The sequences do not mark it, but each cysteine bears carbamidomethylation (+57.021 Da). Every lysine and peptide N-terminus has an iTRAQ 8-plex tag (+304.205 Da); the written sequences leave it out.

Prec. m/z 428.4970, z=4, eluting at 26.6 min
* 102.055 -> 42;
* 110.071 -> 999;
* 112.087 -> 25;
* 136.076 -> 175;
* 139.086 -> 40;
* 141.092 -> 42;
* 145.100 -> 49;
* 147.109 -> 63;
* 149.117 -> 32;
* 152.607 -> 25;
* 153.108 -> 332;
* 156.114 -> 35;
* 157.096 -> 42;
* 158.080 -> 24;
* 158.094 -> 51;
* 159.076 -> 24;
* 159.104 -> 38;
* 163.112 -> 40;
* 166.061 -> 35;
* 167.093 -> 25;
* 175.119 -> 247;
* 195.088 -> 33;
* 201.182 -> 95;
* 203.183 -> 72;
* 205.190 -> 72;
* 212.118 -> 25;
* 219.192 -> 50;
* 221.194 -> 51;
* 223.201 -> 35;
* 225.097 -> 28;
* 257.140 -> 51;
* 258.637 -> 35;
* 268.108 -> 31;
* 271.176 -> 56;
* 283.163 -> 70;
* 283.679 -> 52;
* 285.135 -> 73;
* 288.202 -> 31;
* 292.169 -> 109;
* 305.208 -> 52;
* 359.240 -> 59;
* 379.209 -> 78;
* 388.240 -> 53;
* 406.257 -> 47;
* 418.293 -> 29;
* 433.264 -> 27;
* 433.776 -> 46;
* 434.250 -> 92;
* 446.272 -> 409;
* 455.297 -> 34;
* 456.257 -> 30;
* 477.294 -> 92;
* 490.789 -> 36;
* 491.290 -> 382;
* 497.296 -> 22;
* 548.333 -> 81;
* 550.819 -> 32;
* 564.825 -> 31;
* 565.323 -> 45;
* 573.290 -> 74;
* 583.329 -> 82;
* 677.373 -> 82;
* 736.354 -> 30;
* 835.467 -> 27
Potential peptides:
* EKDFHSALR (confidence 99%)
Chemical formula: C62[13C]14H123N21[15N]2O21
Precursor error: -5.0 ppm
Backbone bonds with an ion: 8 of 8
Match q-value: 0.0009
Observed mass: 1709.959 Da
Order not fixed by the main ion series: none
What each peak is:
ion	m/z
imm(E)	102.06
imm(H)	110.07
imm(R-NH3)	112.09
y(1)-NH3	158.09
int. SA	159.08
y(1)	175.12
int. HS	225.10
int. FH-CO	257.14
y(2)-NH3	271.18
y(5)-H2O^2+	283.16
int. FH	285.14
y(2)	288.20
y(5)^2+	292.17
y(3)	359.24
a(1)	406.26
b(2)^2+	433.78
b(1)	434.25
y(4)	446.27
b(3)^2+	491.29
b(4)^2+	564.83
y(5)-H2O	565.32
y(5)	583.33
Further peaks fit a co-eluting peptide: TAAYGHFGR (3+), giving y(3) 379.21, b(2) 477.29, b(3) 548.33, y(5) 573.29, y(6) 736.35

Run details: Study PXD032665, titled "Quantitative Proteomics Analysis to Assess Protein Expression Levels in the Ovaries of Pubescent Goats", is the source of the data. Organism: Capra hircus. Digestion protease: trypsin. Acquisition instrument: Q Exactive HF.